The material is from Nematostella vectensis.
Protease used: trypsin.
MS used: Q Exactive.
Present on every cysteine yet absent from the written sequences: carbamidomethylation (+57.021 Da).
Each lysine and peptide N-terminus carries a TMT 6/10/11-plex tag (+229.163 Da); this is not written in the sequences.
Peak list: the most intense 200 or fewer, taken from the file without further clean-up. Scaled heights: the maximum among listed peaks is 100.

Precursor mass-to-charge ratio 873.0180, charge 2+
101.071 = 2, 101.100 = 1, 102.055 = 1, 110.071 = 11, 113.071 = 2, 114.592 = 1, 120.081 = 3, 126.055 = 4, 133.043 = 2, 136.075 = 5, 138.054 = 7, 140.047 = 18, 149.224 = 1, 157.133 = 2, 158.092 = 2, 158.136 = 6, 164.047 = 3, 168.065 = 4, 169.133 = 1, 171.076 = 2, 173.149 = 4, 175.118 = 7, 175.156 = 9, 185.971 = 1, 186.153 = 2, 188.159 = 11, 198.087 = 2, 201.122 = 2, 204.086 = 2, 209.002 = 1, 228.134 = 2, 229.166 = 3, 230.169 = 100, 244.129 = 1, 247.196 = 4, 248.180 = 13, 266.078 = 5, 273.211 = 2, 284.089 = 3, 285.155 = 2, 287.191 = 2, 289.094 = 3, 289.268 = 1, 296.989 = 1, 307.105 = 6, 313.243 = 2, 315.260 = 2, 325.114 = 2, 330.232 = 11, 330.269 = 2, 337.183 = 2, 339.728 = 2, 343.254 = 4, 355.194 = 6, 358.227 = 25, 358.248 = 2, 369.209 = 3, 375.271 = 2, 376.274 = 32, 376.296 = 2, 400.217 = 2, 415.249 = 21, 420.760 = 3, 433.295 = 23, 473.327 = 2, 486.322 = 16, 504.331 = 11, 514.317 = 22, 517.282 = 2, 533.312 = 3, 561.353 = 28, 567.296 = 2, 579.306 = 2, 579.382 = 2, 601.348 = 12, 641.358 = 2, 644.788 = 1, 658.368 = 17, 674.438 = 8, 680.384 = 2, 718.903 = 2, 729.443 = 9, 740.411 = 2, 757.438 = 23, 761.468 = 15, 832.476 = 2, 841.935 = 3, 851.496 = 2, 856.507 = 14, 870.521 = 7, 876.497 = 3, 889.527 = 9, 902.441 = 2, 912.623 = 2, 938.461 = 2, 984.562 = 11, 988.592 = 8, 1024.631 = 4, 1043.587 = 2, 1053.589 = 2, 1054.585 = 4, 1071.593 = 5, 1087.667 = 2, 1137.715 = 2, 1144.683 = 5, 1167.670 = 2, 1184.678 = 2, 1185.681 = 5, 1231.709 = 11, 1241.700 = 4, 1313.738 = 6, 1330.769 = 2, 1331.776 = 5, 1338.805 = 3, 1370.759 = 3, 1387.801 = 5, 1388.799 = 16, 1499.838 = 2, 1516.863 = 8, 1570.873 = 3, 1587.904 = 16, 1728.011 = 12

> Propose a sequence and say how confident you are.
QGVSGVVQSLGAGK - 99%

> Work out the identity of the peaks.
immonium Q at 101.071, int(SL) at 201.122, int(VQ) at 228.134, whole tag at 230.169, int(GVS) at 244.129, a_1 at 330.232, b_1 at 358.227, y_1 at 376.274, b_2 at 415.249, y_2 at 433.295, a_3 at 486.322, y_3 at 504.331, b_3 at 514.317, y_4 at 561.353, b_4 at 601.348, b_5 at 658.368, y_5 at 674.438, a_6 at 729.443, b_6-NH3 at 740.411, b_6 at 757.438, y_6 at 761.468, b_7 at 856.507, y_7 at 889.527, b_8 at 984.562, y_8 at 988.592, b_9-H2O at 1053.589, b_9 at 1071.593, y_9 at 1087.667, y_10 at 1144.683, b_10 at 1184.678, y_11 at 1231.709, b_11 at 1241.700, y_13 at 1387.801

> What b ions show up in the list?
b1, b2, b3, b4, b5, b6, b7, b8, b9, b10 and b11.

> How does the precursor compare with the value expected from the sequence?
Computed m/z 873.0197, giving -2.0 ppm error.

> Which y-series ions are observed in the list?
y1, y2, y3, y4, y5, y6, y7, y8, y9, y10, y11 and y13.